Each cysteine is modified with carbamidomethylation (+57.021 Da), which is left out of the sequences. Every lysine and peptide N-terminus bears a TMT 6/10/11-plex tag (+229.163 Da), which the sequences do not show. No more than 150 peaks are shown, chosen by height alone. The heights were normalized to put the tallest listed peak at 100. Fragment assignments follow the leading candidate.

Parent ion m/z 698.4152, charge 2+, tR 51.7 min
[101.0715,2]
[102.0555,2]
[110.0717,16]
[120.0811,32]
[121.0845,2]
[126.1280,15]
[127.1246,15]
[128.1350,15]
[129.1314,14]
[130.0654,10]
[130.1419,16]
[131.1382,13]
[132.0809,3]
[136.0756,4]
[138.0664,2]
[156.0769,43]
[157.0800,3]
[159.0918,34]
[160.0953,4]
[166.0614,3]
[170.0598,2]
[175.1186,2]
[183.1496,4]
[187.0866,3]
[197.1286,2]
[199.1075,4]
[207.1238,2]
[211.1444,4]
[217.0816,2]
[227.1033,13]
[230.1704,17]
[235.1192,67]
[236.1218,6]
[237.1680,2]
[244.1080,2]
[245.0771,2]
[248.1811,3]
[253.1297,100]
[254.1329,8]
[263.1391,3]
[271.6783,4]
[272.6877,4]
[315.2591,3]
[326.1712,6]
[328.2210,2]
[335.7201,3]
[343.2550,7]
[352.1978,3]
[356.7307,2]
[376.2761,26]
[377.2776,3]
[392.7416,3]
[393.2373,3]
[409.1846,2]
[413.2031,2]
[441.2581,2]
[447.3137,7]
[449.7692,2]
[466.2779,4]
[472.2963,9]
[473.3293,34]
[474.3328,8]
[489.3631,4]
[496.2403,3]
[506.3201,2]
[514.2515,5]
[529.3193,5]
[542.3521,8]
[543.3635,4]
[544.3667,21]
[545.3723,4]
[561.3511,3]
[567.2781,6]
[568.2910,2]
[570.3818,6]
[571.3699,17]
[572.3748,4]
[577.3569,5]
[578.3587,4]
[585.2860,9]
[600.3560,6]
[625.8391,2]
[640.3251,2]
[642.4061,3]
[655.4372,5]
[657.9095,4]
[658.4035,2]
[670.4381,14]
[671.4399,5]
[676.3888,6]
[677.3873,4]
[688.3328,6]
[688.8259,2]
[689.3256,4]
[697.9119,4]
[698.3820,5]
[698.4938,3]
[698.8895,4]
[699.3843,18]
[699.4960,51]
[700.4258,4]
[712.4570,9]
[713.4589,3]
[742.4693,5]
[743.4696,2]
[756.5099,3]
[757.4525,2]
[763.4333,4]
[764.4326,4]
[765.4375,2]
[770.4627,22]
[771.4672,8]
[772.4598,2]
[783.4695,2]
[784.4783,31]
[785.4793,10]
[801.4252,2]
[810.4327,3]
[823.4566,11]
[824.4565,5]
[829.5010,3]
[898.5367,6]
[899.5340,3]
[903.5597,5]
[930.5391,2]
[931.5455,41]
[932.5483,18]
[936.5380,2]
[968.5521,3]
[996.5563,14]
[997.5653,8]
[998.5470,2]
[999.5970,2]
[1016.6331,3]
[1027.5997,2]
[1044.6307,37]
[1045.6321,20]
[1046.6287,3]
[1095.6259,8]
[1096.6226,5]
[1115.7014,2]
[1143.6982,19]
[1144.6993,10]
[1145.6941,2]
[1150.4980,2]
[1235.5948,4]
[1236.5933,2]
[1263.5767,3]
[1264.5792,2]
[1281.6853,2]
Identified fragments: 156.0769 y1 | 253.1297 y2 | 352.1978 y3 | 343.2550 b1 | 472.2963 b2 | 571.3699 b3 | 670.4381 b4 | 784.4783 b5 | 931.5455 b6 | 1044.6307 b7 | 1143.6982 b8 | 138.0664 y1-H2O | 235.1192 y2-H2O | 1027.5997 b7-NH3 | 315.2591 a1 | 1016.6331 a7 | 1115.7014 a8 | 197.1286 int. VP | 102.0555 imm(E) | 110.0717 imm(H) | 120.0811 imm(F) | 230.1704 intact tag | 126.1280 reporter ion | 127.1246 reporter ion | 128.1350 reporter ion | 129.1314 reporter ion | 130.1419 reporter ion | 131.1382 reporter ion | 121.0845 imm(F) isotope | 157.0800 y1 isotope | 236.1218 y2-H2O isotope | 254.1329 y2 isotope | 572.3748 b3 isotope | 671.4399 b4 isotope | 785.4793 b5 isotope | 932.5483 b6 isotope | 1045.6321 b7 isotope | 1046.6287 b7 2nd isotope | 1144.6993 b8 isotope | 1145.6941 b8 2nd isotope
ID: IEVVNFLVPH
Match confidence: 99%
Modifications: only the fixed ones | Formula: C64[13C]4H107N14[15N]O16 | Precursor error: +2.4 ppm | Bonds covered: 9 of 9 | Source protein: Erlin-2 (Erlin2, B5DEH2) | Position in protein: 89-98 | Specificity: one end was not made by the enzyme

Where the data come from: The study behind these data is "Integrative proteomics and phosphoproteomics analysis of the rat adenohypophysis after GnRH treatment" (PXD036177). The analysed material came from Rattus norvegicus. Recorded for this sample: material: adenohypophysis; multiplexed conditions: negative control and GnRH (gonadorelin) treated. Enzyme: trypsin. The mass spectrometer used was Q Exactive HF, with HCD as the fragmentation method.